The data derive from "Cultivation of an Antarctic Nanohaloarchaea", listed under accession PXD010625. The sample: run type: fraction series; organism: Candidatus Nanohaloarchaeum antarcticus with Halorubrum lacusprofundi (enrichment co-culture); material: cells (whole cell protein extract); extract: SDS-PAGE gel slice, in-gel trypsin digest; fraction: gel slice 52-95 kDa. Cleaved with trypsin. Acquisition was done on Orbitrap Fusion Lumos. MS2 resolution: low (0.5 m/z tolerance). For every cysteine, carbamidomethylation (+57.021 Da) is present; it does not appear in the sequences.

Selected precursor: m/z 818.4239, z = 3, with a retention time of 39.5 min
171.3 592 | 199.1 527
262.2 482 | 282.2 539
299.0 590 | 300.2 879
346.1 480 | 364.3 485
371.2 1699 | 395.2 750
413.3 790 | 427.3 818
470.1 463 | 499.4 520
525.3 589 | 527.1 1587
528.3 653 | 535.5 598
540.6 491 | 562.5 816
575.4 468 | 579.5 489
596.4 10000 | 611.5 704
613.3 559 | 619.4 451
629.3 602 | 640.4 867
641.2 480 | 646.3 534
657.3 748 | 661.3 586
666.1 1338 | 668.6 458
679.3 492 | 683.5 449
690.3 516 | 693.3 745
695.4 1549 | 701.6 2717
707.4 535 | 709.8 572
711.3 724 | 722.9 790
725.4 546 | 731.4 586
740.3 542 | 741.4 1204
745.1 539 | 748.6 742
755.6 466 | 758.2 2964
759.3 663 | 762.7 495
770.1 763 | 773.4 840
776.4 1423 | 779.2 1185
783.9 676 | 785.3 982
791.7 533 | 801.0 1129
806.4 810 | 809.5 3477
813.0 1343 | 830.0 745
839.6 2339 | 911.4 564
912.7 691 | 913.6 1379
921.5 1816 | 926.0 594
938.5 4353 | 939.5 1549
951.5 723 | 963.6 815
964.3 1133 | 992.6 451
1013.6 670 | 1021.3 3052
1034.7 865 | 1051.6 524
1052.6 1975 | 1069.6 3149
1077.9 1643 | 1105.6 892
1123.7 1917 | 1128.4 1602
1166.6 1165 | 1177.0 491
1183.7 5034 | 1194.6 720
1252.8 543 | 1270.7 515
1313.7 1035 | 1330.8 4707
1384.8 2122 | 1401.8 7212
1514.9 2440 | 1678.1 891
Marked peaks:
- y3+ +PVR, 371.2
- y4+ +K, 499.4
- y5+ +P, 596.4
- y6+ +V, 695.4
- y7+ +N, 809.5
- y8+ +E, 938.5
- y9+ +M, 1069.6
- y9++, 535.5
- y10+ +N, 1183.7
- y11+ +F, 1330.8
- y11++, 666.1
- y12+ +A, 1401.8
- y12++, 701.6
- y13+ +I, 1514.9
- y13++, 758.2
- y14+ +Y, 1678.1
- y14++, 839.6
- y16++ +TF, 963.6
- y17++ +D, 1021.3
- y18++ +I, 1077.9
- y19++ +T, 1128.4
- b2+ +TP, 199.1
- b3+ +T, 300.2
- b4+ +I, 413.3
- b6+ +DT, 629.3
- b7+ +F, 776.4
- b9+ +YI, 1052.6
- b10+ +A, 1123.7
- b10++, 562.5
- b11+ +F, 1270.7
- b12+ +N, 1384.8
- y9-H2O+, 1051.6
- y10-NH3+, 1166.6
- y11-NH3+, 1313.7
- b3-H2O+, 282.2
- b10-H2O+, 1105.6
- b11-H2O+, 1252.8
- b8-H2O+ or y8-NH3+, 921.5
Interpretation: TPTIDTFYIAFNMENVPKPVR (99%)
Modifications: none; Molecular formula: C113H173N27O32S; Share of listed intensity explained: 65%; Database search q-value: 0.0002; Order not fixed by the main ion series: T1-P2, P19-R21